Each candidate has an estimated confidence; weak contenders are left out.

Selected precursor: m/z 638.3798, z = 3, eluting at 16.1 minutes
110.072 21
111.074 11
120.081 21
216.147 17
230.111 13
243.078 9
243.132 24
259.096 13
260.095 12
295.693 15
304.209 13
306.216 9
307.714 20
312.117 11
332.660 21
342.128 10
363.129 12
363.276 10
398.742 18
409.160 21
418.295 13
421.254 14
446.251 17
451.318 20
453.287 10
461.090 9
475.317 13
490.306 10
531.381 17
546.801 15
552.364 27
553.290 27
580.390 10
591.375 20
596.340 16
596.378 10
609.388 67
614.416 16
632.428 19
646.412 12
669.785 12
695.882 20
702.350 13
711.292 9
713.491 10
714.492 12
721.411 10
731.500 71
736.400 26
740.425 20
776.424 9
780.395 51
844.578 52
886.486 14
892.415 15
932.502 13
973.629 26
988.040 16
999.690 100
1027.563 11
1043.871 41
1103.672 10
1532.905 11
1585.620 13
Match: [TMTpro]-ILTVLEEAMGTK[TMTpro] (very strong)
Mods: a TMTpro tag on the N-terminus and a TMTpro tag on K12
Intensity explained: 30%
Bond coverage: 10 of 11
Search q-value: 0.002
Protein's organism: Homo sapiens
Marked peaks:
mz,ion
451.32,y1 +K[TMTpro]
552.36,y2 +T
609.39,y3 +G
740.43,y4 +M
418.30,b1 +[TMTpro]-I
531.38,b2 +L
632.43,b3 +T
731.50,b4 +V
844.58,b5 +L
973.63,b6 +E
591.38,y3-H2O
614.42,b3-H2O
713.49,b4-H2O

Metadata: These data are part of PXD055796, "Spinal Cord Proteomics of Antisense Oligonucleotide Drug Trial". The sample under study is from Homo sapiens. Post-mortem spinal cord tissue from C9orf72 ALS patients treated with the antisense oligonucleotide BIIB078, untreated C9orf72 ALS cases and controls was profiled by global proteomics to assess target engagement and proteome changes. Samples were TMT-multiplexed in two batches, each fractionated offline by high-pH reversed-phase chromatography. Conditions of this sample: run type: fraction series; material: spinal cord tissue; extract: high-pH reversed-phase peptide fraction; fraction: 25. Protein cleavage by trypsin. Which instrument and fragmentation? Orbitrap Astral and HCD.